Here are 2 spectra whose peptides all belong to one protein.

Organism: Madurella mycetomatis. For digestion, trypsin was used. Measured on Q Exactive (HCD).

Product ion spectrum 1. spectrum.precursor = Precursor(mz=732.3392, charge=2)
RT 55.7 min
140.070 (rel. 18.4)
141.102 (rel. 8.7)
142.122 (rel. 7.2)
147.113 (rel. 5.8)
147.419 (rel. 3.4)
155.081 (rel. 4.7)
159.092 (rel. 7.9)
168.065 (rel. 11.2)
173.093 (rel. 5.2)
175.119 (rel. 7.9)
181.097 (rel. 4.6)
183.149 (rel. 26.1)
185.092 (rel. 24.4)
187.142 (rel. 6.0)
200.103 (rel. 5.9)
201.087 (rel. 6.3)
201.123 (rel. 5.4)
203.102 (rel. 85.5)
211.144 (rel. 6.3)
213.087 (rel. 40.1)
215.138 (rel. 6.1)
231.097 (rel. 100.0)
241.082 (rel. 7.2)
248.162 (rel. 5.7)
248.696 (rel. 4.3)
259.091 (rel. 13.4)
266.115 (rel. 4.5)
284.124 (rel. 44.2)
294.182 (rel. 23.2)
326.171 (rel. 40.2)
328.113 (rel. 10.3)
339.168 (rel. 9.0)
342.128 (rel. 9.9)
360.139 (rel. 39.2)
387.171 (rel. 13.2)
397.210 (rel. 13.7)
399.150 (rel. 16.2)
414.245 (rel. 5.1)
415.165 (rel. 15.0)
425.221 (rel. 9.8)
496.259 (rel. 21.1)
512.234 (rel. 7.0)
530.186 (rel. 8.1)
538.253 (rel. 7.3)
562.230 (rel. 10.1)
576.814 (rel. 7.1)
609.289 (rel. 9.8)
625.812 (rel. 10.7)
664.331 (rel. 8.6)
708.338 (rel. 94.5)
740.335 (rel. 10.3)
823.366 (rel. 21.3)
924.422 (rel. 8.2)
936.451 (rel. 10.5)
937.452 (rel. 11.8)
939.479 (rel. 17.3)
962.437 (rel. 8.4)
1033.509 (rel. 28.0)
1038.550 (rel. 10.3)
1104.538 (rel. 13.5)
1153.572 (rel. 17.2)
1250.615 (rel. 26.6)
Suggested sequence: TEEAPIDPDAMFK
Confidence: secure
Ions assigned:
147.113: y1
173.093: internal EA-CO
183.149: internal PI-CO
201.087: internal EA
203.102: a2
211.144: internal PI
213.087: b2-H2O
231.097: b2
241.082: internal EE-H2O
259.091: internal EE
284.124: internal PDA
294.182: y2
326.171: internal PID
328.113: internal DPD
342.128: b3-H2O
360.139: b3
397.210: internal APID
399.150: internal DPDA
415.165: internal PDAM
425.221: y3
496.259: y4
538.253: internal PIDPD
562.230: internal PDAMF
609.289: internal PIDPDA
708.338: y6
823.366: y7
936.451: y8
937.452: y8 iso1
1033.509: y9
1104.538: y10

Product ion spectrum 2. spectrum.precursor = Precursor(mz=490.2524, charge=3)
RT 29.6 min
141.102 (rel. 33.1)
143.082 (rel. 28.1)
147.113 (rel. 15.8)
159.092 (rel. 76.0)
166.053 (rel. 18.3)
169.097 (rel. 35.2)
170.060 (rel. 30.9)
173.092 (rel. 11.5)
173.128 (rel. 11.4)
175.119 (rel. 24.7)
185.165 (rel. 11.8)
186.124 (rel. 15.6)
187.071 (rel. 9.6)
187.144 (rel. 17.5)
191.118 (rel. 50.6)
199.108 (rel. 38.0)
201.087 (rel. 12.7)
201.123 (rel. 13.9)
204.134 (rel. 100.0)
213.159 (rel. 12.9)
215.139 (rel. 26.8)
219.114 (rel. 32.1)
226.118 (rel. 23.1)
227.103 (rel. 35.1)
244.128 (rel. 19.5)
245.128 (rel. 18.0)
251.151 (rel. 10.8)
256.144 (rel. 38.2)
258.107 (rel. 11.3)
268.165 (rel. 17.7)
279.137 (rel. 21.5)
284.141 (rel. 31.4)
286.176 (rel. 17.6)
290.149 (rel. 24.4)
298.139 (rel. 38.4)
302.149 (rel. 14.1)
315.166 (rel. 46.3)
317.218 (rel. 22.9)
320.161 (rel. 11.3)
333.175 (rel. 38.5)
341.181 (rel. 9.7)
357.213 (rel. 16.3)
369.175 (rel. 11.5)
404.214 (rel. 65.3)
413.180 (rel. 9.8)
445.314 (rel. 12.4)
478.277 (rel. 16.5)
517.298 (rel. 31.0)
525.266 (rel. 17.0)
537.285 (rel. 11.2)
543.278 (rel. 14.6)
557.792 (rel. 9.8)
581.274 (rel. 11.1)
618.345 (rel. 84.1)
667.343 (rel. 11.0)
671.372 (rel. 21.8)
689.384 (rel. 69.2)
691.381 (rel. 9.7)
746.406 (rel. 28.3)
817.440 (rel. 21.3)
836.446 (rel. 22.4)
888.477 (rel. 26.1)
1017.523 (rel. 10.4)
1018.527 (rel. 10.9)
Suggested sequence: APWPEAAGEDKLGK
Confidence: secure
Ions assigned:
141.102: a2
147.113: y1
159.092: W immonium
169.097: b2
186.124: y2-H2O
204.134: y2
258.107: internal AGE
298.139: internal PEA
317.218: y3
357.213: internal DKL
369.175: internal PEAA
413.180: internal WPE
445.314: y4
557.792: y11^2+
581.274: b5
671.372: y6-H2O
689.384: y6
746.406: y7
817.440: y8
888.477: y9
1017.523: y10
1018.527: y10 iso1
Probable second peptide in the scan: AAFATLAEGK [z=2] - b2 143.082, b3 290.149, y3 333.175, y4 404.214, y5 517.298, y6 618.345, y8 836.446

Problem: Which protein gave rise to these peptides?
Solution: glutamine--tRNA ligase (MMYC01_209949, A0A175VT20).

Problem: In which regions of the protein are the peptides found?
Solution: TEEAPIDPDAMFK (56-68), APWPEAAGEDKLGK (570-583).

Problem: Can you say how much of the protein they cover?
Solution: That is 27 of 625 residues, so 4%.